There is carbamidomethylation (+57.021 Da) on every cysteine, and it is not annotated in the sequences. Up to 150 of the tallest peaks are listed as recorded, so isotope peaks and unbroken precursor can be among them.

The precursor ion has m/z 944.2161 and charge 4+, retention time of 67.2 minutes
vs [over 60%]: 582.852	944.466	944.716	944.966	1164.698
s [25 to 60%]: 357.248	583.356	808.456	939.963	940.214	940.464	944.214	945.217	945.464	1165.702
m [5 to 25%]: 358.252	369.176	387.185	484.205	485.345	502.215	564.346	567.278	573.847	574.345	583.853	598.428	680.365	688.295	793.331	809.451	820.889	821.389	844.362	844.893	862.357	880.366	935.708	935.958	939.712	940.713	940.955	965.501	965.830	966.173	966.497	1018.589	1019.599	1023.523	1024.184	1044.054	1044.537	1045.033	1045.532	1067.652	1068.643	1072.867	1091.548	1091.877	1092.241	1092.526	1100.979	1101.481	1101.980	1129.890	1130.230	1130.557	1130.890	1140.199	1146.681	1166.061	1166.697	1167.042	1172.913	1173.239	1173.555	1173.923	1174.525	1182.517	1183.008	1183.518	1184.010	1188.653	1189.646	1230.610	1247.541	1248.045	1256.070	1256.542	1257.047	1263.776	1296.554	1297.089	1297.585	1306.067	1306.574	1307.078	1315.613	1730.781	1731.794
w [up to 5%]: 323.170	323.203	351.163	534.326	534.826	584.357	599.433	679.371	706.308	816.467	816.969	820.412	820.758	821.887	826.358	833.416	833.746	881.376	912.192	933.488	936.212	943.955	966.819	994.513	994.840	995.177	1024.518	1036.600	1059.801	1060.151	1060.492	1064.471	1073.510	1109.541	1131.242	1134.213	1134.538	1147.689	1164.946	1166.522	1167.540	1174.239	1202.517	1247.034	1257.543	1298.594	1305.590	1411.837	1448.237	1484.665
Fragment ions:
* 323.170 = int(PPQ)
* 357.248 = y3
* 358.252 = y3 M+1
* 369.176 = b3-H2O
* 387.185 = b3
* 484.205 = b4-H2O
* 485.345 = y4
* 502.215 = b4
* 534.326 = y9(2+)
* 567.278 = int(PPKED)
* 573.847 = y10-H2O(2+)
* 574.345 = y10-H2O(2+) M+1
* 582.852 = y10(2+)
* 583.356 = y10(2+) M+1
* 583.853 = y10(2+) M+2
* 584.357 = y10(2+) M+3
* 598.428 = y5
* 599.433 = y5 M+1
* 680.365 = int(PPKEDI)
* 688.295 = b6-H2O
* 706.308 = b6
* 793.331 = b7
* 820.412 = y21(3+)
* 862.357 = b8-H2O
* 880.366 = b8
* 881.376 = b8 M+1
* 939.712 = parent-H2O(4+)
* 939.963 = parent-NH3(4+)
* 940.214 = parent-NH3(4+) M+1
* 940.464 = parent-NH3(4+) M+2
* 940.713 = parent-NH3(4+) M+3
* 944.214 = parent(4+)
* 944.466 = parent(4+) M+1
* 944.716 = parent(4+) M+2
* 944.966 = parent(4+) M+3
* 965.501 = y25(3+)
* 965.830 = y25(3+) M+1
* 994.513 = y26(3+)
* 994.840 = y26(3+) M+1
* 995.177 = y26(3+) M+2
* 1023.523 = y27(3+)
* 1044.054 = y18(2+)
* 1067.652 = y9
* 1091.548 = y29(3+)
* 1091.877 = y29(3+) M+1
* 1100.979 = b20(2+)
* 1101.481 = b20(2+) M+1
* 1101.980 = b20(2+) M+2
* 1129.890 = y30(3+)
* 1130.230 = y30(3+) M+1
* 1130.557 = y30(3+) M+2
* 1130.890 = y30(3+) M+3
* 1146.681 = y10-H2O
* 1147.689 = y10-H2O M+1
* 1164.698 = y10
* 1165.702 = y10 M+1
* 1166.061 = y20(2+)
* 1166.697 = y10 M+2
* 1172.913 = y31(3+)
* 1173.239 = y31(3+) M+1
* 1182.517 = b21(2+)
* 1202.517 = b11
* 1247.034 = b22-H2O(2+)
* 1247.541 = b22-H2O(2+) M+1
* 1248.045 = b22-H2O(2+) M+2
* 1256.070 = b22(2+)
* 1263.776 = y11
* 1296.554 = b23-H2O(2+)
* 1297.089 = b23-NH3(2+)
* 1297.585 = b23-NH3(2+) M+1
* 1305.590 = b23(2+)
* 1315.613 = b12
Call: EKEN[Deamidated]GFSSPPQIKDEPEDDGYFVPPKEDIKPLK, probability 0.99
Modified residues: deamidation on N4 | Share of listed intensity explained: 70% | Bonds covered: 18 of 32 | Protein: DNA topoisomerase 1 (TOP1, P11387) | Position in protein: 105-137 | Species: Homo sapiens | Observed mass: 3772.835 Da | Order not fixed by the main ion series: E1-K2, G5-F6, P9-Q11, D14-E15, P16-G20, P25-D28, P31-K33

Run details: The sample originates from Homo sapiens. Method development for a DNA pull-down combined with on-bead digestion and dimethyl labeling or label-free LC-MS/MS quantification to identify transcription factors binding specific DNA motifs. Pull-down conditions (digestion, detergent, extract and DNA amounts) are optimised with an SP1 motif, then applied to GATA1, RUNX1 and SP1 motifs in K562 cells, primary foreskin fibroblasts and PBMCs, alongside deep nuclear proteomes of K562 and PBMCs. Sample conditions: method: label-free. Digestion was done with trypsin. MS/MS fragmentation: HCD.